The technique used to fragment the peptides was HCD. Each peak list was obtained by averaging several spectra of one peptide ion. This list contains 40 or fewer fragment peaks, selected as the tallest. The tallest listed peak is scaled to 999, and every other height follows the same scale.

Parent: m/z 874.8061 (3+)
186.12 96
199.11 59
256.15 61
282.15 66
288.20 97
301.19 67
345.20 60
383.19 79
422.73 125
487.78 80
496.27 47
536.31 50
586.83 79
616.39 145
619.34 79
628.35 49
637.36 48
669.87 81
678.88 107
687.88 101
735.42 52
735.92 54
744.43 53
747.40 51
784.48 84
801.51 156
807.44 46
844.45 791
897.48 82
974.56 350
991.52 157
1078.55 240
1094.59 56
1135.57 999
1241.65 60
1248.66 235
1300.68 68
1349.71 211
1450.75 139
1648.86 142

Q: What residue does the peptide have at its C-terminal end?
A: Arginine, R.

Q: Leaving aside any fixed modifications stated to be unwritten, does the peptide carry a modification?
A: Yes, oxidation to kynurenine on W8.

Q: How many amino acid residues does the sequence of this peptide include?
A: A total of 23 residues.

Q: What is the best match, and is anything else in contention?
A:
1. ARFKLPAW(kyn)PTTTIGSFPQTTEIR (confidence 0.99)

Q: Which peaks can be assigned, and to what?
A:
* 288.20 = y2 +IR
* 619.34 = y5 +TTE
* 747.40 = y6 +Q
* 844.45 = y7 +P
* 422.73 = y7++
* 991.52 = y8 +F
* 1078.55 = y9 +S
* 1135.57 = y10 +G
* 1248.66 = y11 +I
* 1349.71 = y12 +T
* 1450.75 = y13 +T
* 1648.86 = y15 +PT
* 616.39 = b5
* 784.48 = b7 +PA
* 974.56 = b8 +W(kyn)
* 487.78 = b8++
* 536.31 = b9++ +P
* 586.83 = b10++ +T
* 637.36 = b11++ +T
* 687.88 = b12++ +T
* 744.43 = b13++ +I
* 628.35 = b11-H2O++
* 678.88 = b12-H2O++
* 735.42 = b13-H2O++
* 735.92 = b13-NH3++
* 807.44 = b15-H2O++
* 1094.59 = b20-H2O++
* 199.11 = PT internal

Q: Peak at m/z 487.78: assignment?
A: Assignment for m/z 487.78: b8++, i.e. the first 8 residues (ARFKLPAW), charge 2+.

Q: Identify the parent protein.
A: 5-methyltetrahydropteroyltriglutamate--homocysteine methyltransferase (metE, P25665), residues 419 to 441.